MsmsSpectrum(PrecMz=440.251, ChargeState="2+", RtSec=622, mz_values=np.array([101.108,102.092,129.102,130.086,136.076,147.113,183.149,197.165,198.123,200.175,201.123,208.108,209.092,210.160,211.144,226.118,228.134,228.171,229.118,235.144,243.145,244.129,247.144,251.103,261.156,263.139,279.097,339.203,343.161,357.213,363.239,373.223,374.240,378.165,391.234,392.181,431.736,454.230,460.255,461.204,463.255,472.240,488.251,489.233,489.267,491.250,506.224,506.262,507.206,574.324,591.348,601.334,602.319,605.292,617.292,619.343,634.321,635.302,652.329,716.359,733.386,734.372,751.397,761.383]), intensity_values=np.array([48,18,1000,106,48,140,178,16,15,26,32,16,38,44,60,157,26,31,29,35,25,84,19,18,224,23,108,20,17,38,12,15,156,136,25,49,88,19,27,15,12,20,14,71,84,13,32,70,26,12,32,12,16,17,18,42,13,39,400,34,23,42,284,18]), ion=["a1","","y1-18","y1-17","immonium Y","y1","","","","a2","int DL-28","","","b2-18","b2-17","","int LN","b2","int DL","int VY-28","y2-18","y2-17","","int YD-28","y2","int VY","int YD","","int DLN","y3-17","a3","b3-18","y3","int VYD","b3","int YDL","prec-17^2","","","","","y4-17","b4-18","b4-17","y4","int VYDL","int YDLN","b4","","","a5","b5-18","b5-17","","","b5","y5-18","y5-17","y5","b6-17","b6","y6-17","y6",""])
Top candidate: KVYDLNK
How sure: 0.99
Alternatives: none close
Modifications: none
Chemical formula: C40H66N10O12
Cleavages seen: 6 of 6
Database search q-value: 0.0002
Source protein: Ester hydrolase C11orf54 (C11orf54, Q9H0W9)
Protein positions: 76-82
Taxon: Homo sapiens
Order not shown by the fragments: none

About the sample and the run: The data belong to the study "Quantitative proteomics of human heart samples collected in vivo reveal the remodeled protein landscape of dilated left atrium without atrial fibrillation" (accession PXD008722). organism=Homo sapiens. Sample details: material: right atrium biopsy; clinical group: mitral valve regurgitation; fraction: 11. The peptides result from digestion with trypsin. Spectra were acquired by HCD fragmentation; the instrument was Q Exactive.